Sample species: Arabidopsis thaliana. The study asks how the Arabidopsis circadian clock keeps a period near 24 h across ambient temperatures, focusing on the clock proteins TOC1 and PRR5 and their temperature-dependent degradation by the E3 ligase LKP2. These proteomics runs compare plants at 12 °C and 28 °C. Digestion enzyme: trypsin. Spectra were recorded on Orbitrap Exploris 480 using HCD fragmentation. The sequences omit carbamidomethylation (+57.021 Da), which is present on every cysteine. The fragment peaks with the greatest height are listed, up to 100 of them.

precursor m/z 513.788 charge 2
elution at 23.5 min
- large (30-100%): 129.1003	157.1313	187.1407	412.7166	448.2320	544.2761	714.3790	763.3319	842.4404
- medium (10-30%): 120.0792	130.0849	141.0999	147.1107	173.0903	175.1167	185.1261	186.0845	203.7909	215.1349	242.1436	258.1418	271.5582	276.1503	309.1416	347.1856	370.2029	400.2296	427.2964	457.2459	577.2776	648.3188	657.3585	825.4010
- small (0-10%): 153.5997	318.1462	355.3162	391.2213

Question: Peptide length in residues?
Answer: It has 10 residues.

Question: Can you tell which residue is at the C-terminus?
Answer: R (arginine).

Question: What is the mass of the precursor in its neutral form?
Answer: Neutral mass = 2 × (m/z − 1.00728) = 1025.561 Da.

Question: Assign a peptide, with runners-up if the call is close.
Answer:
- ALQGISGPQR, very strong

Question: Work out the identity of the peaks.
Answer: 714.3790 -> y7, 544.2761 -> y5, 157.1313 -> a2, 842.4404 -> y8, 412.7166 -> y8-H2O(2+), 457.2459 -> y4, 185.1261 -> b2, 175.1167 -> y1, 370.2029 -> b4, 657.3585 -> y6, 258.1418 -> GIS internal, 400.2296 -> y3, 186.0845 -> QG internal